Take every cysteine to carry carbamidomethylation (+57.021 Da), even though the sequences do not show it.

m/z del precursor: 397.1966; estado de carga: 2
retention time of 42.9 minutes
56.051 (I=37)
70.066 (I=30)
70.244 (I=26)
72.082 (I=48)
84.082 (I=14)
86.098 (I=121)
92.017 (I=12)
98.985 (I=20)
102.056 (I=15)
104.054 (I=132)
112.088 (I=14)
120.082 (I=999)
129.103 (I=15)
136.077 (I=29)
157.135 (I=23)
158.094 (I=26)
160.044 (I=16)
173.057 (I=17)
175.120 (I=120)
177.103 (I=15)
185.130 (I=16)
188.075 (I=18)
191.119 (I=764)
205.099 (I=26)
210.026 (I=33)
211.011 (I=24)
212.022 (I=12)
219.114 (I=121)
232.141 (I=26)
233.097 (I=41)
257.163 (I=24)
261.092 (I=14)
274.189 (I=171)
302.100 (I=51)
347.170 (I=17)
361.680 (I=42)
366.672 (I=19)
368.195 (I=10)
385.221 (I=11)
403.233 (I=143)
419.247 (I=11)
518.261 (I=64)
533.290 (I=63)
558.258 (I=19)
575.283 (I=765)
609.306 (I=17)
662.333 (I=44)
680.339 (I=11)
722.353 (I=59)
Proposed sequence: AFGDEVR [near certain, 99%]
Precursor error: +2.6 ppm; Explained intensity: 80%; Observed mass: 792.379 Da
Ions assigned:
72.08 → imm V
102.06 → imm E
112.09 → imm R-NH3
120.08 → imm F
158.09 → y1-NH3
173.06 → internal-GD
175.12 → y1
177.10 → internal-FG-CO
191.12 → a2
205.10 → internal-FG
219.11 → b2
257.16 → y2-NH3
274.19 → y2
302.10 → internal-GDE
361.68 → y6 2+
385.22 → y3-H2O
403.23 → y3
518.26 → y4
558.26 → y5-NH3
575.28 → y5
722.35 → y6

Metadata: Protease: trypsin. Instrument = Q Exactive.